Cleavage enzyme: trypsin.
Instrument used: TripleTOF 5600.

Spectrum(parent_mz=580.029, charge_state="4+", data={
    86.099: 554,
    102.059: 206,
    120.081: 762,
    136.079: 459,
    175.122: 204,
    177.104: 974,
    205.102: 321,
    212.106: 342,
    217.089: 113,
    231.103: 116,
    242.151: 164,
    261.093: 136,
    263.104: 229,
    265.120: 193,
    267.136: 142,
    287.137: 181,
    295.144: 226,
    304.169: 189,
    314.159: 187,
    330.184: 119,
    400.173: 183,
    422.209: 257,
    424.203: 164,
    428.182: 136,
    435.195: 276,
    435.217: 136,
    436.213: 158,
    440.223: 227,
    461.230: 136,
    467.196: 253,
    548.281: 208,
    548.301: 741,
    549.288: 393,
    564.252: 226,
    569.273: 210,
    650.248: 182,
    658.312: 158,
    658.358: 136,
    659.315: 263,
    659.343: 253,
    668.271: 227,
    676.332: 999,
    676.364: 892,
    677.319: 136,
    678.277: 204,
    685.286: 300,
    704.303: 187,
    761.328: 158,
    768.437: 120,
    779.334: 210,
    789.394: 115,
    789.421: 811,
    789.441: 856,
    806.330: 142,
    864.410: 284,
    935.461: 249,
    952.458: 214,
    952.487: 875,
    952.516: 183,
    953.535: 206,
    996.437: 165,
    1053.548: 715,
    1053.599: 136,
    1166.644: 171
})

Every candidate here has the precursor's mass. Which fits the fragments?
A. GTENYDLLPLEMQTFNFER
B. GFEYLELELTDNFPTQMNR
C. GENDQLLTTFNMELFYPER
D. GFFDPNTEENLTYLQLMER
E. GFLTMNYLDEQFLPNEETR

GFFDPNTEENLTYLQLMER, labeled D. b and y ions matched to peaks: 1 for A, 1 for B, 1 for C, 12 for D and 1 for E.

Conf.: almost certain
Interpreted peaks: 86.099: imm(L/I), 120.081: imm(F), 175.122: y1, 177.104: a2, 242.151: LQ internal, 263.104: FD internal, 265.120: TY internal, 287.137: y2-NH3, 295.144: FF internal, 435.195: y3, 467.196: b4, 548.281: y4, 564.252: b5, 659.315: y5-NH3, 676.332: y5, 678.277: b6, 761.328: b7-H2O, 779.334: b7, 789.421: y6, 935.461: y7-NH3, 952.487: y7, 1053.548: y8, 1166.644: y9